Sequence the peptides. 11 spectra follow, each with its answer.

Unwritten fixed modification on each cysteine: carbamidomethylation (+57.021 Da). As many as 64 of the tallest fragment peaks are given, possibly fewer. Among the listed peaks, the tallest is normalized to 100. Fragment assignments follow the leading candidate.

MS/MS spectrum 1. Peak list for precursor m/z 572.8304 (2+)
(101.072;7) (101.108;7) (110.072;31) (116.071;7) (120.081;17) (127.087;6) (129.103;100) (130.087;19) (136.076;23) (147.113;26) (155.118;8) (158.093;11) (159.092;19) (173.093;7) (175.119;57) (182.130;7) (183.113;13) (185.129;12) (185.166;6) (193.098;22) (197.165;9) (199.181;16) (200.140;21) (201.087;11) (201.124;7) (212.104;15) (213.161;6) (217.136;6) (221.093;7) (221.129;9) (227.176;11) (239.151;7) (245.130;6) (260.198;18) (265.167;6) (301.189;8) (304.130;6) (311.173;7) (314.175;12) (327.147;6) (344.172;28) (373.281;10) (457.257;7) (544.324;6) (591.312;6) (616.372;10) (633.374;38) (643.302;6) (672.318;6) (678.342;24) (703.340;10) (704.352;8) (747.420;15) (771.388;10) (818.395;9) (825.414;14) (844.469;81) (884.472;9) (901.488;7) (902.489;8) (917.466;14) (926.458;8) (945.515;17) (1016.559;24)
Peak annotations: y7 (844.469); y1 (175.119); y5 (633.374); y9 (1016.559); b2 (200.140); y8 (945.515); immonium F (120.081); y6 (747.420); b2-NH3 (183.113); y1-NH3 (158.093); b3 (301.189); b2-H2O (182.130); a1 (101.108)
Sequence: KATPNPFLTR 0.99
PTMs: none | Backbone bonds with an ion: 6 of 9 | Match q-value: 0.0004

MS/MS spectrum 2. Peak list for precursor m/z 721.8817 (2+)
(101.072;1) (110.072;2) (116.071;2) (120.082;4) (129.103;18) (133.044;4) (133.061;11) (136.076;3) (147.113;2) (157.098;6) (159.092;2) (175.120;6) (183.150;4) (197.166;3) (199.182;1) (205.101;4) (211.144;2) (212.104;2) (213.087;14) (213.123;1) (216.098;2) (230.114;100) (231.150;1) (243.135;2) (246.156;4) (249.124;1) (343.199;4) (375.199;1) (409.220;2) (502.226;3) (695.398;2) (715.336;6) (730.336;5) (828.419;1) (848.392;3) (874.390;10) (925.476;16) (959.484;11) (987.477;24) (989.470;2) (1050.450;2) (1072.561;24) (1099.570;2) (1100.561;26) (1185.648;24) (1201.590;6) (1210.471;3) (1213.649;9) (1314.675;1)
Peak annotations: y9 (1072.561); y8 (925.476); y6 (715.336); y1 (175.120); y10 (1201.590); y2 (246.156); immonium F (120.082); y11 (1314.675); y7 (828.419); y3 (375.199)
Sequence: KIEFPLPNEEAR 0.99
PTMs: none | Backbone bonds with an ion: 9 of 11 | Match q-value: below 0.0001

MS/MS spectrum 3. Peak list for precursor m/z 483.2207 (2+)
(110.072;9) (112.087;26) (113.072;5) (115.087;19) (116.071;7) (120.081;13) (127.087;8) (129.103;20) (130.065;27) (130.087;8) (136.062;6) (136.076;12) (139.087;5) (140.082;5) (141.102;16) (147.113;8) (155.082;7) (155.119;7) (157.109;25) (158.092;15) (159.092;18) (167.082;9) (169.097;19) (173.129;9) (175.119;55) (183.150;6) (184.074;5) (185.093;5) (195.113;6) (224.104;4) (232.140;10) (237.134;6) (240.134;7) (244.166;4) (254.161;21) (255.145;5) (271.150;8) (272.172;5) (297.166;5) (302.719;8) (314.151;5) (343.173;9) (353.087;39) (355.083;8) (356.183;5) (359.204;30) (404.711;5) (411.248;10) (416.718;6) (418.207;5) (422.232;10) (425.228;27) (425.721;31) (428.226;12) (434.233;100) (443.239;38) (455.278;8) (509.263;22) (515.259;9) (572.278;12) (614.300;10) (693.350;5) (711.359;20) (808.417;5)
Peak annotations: parent-H3PO4++ (434.233); y1 (175.119); y3 (359.204); immonium R-NH3 (112.087); y1-H2O (157.109); b4-H3PO4 (509.263); b2 (254.161); y6-H3PO4 (711.359); immonium W (159.092); y1-NH3 (158.092); y4-H3PO4 (428.226); b3-H2O (422.232); y5-H3PO4 (614.300); b2-NH3 (237.134); b6-H3PO4 (693.350); y6-H3PO4++ (356.183)
Sequence: RPWS(+79.97)PSR 0.98
PTMs: phosphorylation on S4 | Backbone bonds with an ion: 3 of 6

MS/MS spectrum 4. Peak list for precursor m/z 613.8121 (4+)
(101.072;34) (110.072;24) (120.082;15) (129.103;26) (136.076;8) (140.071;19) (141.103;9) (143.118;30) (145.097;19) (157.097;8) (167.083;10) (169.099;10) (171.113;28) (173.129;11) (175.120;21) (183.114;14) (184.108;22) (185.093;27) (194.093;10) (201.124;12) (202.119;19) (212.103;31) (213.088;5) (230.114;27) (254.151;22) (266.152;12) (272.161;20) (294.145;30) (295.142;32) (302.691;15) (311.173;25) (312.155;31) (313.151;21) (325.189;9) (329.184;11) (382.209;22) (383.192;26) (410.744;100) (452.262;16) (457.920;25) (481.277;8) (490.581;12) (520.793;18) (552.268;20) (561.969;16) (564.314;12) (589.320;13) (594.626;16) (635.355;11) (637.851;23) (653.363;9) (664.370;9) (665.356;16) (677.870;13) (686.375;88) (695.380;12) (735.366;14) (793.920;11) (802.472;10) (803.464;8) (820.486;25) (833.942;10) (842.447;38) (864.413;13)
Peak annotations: y7++ (410.744); y12-H3PO4++ (686.375); y15-H3PO4++ (842.447); a1 (101.072); PSQ-H2O internal (295.142); b2-H2O (212.103); b3-NH3 (312.155); VA-CO internal (143.118); VA internal (171.113); PS internal (185.093); b2 (230.114); b4-NH3 (383.192); b3-H2O (311.173); y7 (820.486); immonium H (110.072); y11-H3PO4++ (637.851); TVA-H2O internal (254.151); b4-H2O (382.209); y1 (175.120); PSQ internal (313.151); TVA internal (272.161); a2 (202.119); y9-H3PO4++ (520.793); y4-H2O (452.262); y15+++ (594.626); TV-H2O internal (183.114); y12++ (735.366); parent-H3PO4++++ (589.320); y12+++ (490.581); TV internal (201.124); y14-H3PO4++ (793.920); b3 (329.184); TV-CO internal (173.129); y7-H2O (802.472); AP internal (169.099); PS-H2O internal (167.083); b7-H2O (653.363); AP-CO internal (141.103); b5-H2O (481.277); y7-NH3 (803.464); PS-CO internal (157.097); b2-NH3 (213.088)
Sequence: QTVAVTAPSQPPHHT(+79.97)PPRPTPR 0.90
PTMs: phosphorylation on T15 | Backbone bonds with an ion: 6 of 21 | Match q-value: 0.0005

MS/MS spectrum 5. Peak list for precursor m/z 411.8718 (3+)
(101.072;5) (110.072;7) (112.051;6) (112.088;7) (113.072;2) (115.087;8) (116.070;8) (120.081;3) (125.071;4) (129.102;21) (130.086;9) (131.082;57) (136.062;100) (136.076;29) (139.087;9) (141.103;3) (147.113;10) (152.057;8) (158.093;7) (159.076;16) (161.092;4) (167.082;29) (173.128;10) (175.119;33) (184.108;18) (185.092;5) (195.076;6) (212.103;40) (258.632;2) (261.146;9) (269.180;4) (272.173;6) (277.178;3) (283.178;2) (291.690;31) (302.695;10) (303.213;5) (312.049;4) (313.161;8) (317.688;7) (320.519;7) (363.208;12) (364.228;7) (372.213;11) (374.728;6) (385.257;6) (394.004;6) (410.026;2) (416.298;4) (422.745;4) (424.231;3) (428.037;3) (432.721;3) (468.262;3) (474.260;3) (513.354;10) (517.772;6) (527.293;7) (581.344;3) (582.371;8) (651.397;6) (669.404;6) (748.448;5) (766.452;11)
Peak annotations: a2 (131.082); y5-H3PO4++ (291.690); y1-H2O (129.102); b2 (159.076); y7-H3PO4 (766.452); y4 (513.354); y1 (147.113); y1-NH3 (130.086); y5-H3PO4 (582.371); immonium R-NH3 (112.088); y6-H3PO4 (669.404); y2 (303.213); y3 (416.298); y7++ (432.721)
Sequence: SAPNPSS(+79.97)PIRK 0.99
PTMs: phosphorylation on S7 | Backbone bonds with an ion: 6 of 10

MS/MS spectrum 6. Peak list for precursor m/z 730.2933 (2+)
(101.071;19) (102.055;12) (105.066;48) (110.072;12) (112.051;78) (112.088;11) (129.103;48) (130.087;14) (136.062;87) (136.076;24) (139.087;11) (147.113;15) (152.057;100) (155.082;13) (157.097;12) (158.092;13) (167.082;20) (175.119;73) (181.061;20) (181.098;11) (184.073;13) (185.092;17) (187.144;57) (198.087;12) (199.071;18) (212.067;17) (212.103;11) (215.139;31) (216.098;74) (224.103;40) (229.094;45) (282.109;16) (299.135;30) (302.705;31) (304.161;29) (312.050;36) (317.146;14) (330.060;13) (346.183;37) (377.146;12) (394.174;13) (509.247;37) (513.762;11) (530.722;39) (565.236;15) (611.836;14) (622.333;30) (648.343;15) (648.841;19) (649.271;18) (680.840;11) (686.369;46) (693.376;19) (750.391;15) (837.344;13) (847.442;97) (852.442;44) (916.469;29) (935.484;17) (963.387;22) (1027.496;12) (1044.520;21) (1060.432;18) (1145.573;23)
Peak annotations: y1 (175.119); a2 (187.144); y10-H3PO4++ (530.722); b2 (215.139); y2 (304.161); y9-H3PO4 (963.387); y5 (649.271); y10-H3PO4 (1060.432); y7 (837.344); y1-NH3 (158.092); immonium E (102.055); immonium R-NH3 (112.088)
Sequence: TLSPGS(+79.97)GMSEEER 0.98
PTMs: phosphorylation on S6 | Backbone bonds with an ion: 5 of 12

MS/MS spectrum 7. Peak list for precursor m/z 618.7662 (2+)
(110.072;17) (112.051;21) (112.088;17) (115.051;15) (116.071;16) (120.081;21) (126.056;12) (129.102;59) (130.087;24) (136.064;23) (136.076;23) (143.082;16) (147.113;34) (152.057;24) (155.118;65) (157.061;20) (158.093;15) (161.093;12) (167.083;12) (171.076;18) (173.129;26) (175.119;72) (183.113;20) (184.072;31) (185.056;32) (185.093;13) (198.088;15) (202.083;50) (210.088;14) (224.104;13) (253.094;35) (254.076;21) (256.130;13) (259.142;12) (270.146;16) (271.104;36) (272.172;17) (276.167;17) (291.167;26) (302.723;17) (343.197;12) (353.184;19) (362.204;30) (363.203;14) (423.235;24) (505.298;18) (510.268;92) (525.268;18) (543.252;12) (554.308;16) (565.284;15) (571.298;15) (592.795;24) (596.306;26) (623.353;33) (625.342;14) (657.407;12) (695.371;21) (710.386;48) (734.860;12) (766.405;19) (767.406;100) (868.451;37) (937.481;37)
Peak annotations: y7 (767.406); y4 (510.268); y1 (175.119); b2 (202.083); y6 (710.386); y8 (868.451); y9-H3PO4 (937.481); b3-H3PO4 (271.104); y5 (623.353); b2-NH3 (185.056); b2-H2O (184.072); y3 (423.235); immonium F (120.081); immonium R-NH3 (112.088); y2 (276.167); y1-NH3 (158.093); y2-NH3 (259.142)
Sequence: SNS(+79.97)TGSISFTR 0.98
PTMs: phosphorylation on S3 | Backbone bonds with an ion: 9 of 10 | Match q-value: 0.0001

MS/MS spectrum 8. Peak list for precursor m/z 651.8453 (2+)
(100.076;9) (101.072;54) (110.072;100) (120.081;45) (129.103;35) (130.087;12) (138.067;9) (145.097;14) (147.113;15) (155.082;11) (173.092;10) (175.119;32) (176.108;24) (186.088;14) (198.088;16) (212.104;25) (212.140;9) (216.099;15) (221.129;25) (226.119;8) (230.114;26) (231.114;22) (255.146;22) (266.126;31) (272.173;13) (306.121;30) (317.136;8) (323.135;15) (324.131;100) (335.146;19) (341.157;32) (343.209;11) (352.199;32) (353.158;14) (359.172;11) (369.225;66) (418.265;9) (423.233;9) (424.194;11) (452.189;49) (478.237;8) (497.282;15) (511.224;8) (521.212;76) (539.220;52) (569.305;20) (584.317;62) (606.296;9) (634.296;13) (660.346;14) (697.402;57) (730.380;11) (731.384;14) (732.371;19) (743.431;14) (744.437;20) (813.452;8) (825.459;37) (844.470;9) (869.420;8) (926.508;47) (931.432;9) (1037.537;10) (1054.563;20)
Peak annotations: y3 (369.225); y5 (584.317); y6 (697.402); immonium Q (101.072); y8 (926.508); immonium F (120.081); y7 (825.459); y3-NH3 (352.199); y1 (175.119); a2 (221.129); b2-H2O (231.114); y2-NH3 (255.146); y10-H2O++ (569.305); y9 (1054.563); y4 (497.282); y2 (272.173); b3-H2O (359.172); y9-NH3 (1037.537); b5 (606.296); b4 (478.237)
Sequence: FTQTQISQPPR 0.99
PTMs: none | Backbone bonds with an ion: 9 of 10 | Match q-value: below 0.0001

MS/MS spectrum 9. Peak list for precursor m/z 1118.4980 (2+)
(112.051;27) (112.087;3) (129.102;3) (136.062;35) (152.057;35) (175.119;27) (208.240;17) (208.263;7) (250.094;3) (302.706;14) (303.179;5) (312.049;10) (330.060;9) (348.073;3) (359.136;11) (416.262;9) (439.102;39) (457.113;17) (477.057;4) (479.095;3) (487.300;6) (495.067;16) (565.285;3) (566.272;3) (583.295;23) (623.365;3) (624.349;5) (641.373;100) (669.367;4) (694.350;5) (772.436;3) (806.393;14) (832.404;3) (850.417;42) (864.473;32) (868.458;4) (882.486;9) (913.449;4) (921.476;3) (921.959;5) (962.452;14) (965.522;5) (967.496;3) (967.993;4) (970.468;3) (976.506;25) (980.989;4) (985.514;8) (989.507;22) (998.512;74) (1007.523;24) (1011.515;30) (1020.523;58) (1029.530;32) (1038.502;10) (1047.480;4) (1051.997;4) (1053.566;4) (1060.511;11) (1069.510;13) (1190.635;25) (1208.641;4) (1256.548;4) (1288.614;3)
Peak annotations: y6 (641.373); b8-H3PO4 (850.417); y9-H3PO4 (864.473); y1 (175.119); y12-H3PO4 (1190.635); b5 (583.295); y9 (962.452); parent-H3PO4++ (1069.510); y3 (416.262); y4 (487.300); y2 (303.179); y6-NH3 (624.349); y10-H3PO4 (965.522); b11-H2O (1256.548); y17-H3PO4++ (913.449); b5-H2O (565.285); y12 (1288.614); b5-NH3 (566.272); immonium R-NH3 (112.087); y18-H3PO4++ (970.468)
Sequence: TPNNRPTS(+79.97)PQTPGS(+79.97)PGALQR 0.85 / TPNNRPTS(+79.97)PQT(+79.97)PGSPGALQR 0.05 / TPNNRPT(+79.97)SPQTPGS(+79.97)PGALQR 0.05
Same sequence; the site is what is uncertain.
PTMs: phosphorylation on S8 and phosphorylation on S14 | Backbone bonds with an ion: 8 of 19

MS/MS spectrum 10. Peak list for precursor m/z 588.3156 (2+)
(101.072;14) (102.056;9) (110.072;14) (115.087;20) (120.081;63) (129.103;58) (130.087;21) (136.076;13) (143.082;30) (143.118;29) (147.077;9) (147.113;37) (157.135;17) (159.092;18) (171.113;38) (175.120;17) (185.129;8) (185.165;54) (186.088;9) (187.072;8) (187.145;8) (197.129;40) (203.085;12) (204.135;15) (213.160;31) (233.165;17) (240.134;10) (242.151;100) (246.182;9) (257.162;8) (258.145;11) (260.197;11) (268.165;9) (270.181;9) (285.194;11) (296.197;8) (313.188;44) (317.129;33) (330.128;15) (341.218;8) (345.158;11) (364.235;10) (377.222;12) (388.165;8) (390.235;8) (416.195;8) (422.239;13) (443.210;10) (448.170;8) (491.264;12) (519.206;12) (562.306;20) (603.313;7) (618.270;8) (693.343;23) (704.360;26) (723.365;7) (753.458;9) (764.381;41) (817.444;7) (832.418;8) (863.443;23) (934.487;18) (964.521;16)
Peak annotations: b3 (242.151); y1-H2O (129.103); b4 (313.188); y7 (764.381); y1 (147.113); MAN internal (317.129); b2 (143.082); y8 (863.443); y6 (693.343); y1-NH3 (130.087); a2 (115.087); y5 (562.306); y9 (934.487); y3 (377.222); y4 (491.264); NMV internal (345.158); a4 (285.194); y2 (246.182); VAV internal (270.181); AVAV internal (341.218); MANM internal (448.170); ANMV internal (416.195); AMAN internal (388.165)
Sequence: AAVAVAMANMVK 0.99
PTMs: none | Backbone bonds with an ion: 10 of 11 | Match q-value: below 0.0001

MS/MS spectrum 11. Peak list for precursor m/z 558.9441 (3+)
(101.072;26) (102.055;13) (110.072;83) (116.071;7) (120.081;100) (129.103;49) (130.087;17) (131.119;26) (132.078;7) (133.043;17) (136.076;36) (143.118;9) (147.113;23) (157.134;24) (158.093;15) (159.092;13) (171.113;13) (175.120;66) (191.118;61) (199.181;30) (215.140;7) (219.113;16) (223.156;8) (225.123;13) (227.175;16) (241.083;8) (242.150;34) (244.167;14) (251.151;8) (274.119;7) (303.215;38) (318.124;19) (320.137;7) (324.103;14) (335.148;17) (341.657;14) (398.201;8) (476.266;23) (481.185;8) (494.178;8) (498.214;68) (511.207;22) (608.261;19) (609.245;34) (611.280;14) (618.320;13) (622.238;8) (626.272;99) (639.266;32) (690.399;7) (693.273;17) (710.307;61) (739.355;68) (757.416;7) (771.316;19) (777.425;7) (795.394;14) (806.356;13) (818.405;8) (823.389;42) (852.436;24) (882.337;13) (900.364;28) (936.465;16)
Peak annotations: y4 (626.272); immonium H (110.072); y5 (739.355); y3 (498.214); y1 (175.120); b6 (710.307); b7 (823.389); immonium Y (136.076); LQ internal (242.150); y4-NH3 (609.245); b5 (639.266); LL-CO internal (199.181); immonium Q (101.072); y6 (852.436); b4 (511.207); y2-NH3 (318.124); y4-H2O (608.261); immonium C(cam) (133.043); b6-NH3 (693.273); y2 (335.148); b8 (936.465); LL internal (227.175); y1-NH3 (158.093); a7 (795.394); YC internal (324.103); b7-NH3 (806.356); y3-NH3 (481.185); b5-NH3 (622.238); b4-NH3 (494.178); b5++ (320.137)
Sequence: NCVHQALLLQYCR 0.99
PTMs: only the fixed ones | Backbone bonds with an ion: 9 of 12 | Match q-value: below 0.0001

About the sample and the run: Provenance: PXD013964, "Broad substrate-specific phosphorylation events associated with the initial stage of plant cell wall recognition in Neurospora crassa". Sample: Neurospora crassa. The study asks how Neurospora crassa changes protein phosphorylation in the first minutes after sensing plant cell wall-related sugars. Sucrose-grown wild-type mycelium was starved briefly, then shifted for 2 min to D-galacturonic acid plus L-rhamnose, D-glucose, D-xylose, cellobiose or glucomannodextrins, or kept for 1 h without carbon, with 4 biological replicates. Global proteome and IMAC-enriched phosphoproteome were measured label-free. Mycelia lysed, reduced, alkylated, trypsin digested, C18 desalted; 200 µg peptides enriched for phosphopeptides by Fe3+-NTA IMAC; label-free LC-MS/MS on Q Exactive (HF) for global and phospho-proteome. The protease used was trypsin.